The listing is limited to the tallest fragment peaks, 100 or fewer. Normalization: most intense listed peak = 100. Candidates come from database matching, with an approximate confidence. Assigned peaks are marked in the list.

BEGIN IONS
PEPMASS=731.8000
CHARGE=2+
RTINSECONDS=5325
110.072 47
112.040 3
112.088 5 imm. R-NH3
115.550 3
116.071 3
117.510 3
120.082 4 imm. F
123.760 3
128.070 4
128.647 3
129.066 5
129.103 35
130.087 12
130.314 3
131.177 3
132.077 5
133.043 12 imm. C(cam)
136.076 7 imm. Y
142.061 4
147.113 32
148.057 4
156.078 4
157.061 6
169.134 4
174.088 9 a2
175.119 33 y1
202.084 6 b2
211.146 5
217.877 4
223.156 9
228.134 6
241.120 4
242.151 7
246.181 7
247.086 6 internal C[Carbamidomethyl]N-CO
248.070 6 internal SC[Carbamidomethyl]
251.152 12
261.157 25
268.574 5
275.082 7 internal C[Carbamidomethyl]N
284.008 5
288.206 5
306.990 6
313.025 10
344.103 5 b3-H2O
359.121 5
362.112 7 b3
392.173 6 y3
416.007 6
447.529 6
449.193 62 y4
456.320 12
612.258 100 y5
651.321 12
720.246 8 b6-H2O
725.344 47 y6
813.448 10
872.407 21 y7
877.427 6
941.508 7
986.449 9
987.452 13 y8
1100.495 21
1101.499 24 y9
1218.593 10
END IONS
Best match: NSC[Carbamidomethyl]NN[Deamidated]FIYGGC[Carbamidomethyl]R
How sure: 40%
Competing matches: NSC[Carbamidomethyl]N[Deamidated]NFIYGGC[Carbamidomethyl]R 35%; NSC[Carbamidomethyl]NNFIYGGC[Carbamidomethyl]R selected as M+1 25%
Source protein: Kunitz-type protease inhibitor 2 (SPINT2, O43291)
Location: 156-167
Measured neutral mass: 1461.585 Da

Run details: Sample source (organism): Homo sapiens. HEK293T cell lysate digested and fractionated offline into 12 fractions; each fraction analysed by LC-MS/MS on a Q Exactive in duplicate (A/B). The proteins were cleaved with trypsin. Fragment ions were generated by HCD.